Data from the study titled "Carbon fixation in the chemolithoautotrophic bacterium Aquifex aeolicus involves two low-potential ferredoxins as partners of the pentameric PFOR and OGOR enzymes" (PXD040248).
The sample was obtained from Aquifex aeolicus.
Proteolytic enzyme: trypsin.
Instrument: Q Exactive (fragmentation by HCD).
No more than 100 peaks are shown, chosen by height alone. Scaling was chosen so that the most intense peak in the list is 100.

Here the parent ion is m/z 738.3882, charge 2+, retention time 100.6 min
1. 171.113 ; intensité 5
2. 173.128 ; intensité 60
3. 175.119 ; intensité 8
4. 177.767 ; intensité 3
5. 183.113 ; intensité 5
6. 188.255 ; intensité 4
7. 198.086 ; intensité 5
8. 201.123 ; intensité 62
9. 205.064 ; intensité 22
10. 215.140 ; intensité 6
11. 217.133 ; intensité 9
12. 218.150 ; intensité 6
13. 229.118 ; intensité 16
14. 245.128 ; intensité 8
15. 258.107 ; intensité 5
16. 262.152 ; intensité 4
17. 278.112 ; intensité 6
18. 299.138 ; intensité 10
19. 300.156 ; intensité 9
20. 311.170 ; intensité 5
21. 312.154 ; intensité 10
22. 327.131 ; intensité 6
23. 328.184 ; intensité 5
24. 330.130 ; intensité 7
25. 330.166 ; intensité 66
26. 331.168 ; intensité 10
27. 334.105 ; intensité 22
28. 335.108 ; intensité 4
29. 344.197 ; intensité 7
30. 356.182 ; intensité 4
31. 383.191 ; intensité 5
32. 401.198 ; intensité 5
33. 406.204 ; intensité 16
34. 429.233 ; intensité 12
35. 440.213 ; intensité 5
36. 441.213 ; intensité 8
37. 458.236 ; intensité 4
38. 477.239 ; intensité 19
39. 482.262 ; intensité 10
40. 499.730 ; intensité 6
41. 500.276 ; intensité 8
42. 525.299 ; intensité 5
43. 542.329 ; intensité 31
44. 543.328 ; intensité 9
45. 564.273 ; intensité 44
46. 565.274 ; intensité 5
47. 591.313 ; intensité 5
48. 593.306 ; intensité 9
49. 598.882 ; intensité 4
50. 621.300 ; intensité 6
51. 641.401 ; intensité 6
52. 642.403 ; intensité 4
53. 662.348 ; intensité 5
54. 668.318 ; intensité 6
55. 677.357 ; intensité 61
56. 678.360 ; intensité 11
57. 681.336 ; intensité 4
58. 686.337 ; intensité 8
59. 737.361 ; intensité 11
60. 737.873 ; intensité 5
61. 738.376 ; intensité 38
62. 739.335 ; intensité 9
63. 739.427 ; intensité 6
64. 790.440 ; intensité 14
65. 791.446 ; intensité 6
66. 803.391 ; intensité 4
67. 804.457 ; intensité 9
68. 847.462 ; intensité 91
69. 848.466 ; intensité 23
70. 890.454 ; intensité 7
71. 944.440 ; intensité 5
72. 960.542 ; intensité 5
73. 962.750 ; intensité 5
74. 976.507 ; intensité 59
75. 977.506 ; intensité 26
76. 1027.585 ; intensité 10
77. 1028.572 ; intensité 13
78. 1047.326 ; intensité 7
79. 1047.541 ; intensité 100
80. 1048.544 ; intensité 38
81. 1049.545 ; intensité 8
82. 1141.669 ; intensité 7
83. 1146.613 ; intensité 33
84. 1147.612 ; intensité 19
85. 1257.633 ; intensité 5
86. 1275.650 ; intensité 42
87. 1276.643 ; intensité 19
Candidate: TVEVAEGILSAGSSR, very high
Modified residues: none
Molecular formula: C61H106N18O24
Calculated mass: 1474.7627 Da
Bonds covered: 12 of 14
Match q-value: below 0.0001
Measured neutral mass: 1474.762 Da
Residues the ladder does not order: T1-V2, G12-S13
Matched peaks: 175.119: y1, 262.152: y2, 406.204: y4, 477.239: y5, 564.273: y6, 677.357: y7, 790.440: y8, 847.462: y9, 976.507: y10, 1047.541: y11, 1146.613: y12, 1275.650: y13, 201.123: b2, 330.166: b3, 429.233: b4, 500.276: b5, 686.337: b7, 245.128: y2-NH3, 1257.633: y13-H2O, 183.113: b2-H2O, 312.154: b3-H2O, 482.262: b5-H2O, 668.318: b7-H2O, 173.128: a2, 171.113: internal VA, 229.118: internal VE, 258.107: internal AEG, 300.156: internal EVA, 328.184: internal VEV, 331.168: b3 M+1, 565.274: y6 M+1, 678.360: y7 M+1, 791.446: y8 M+1, 848.466: y9 M+1, 977.506: y10 M+1, 1048.544: y11 M+1, 1049.545: y11 M+2, 1147.612: y12 M+1, 1276.643: y13 M+1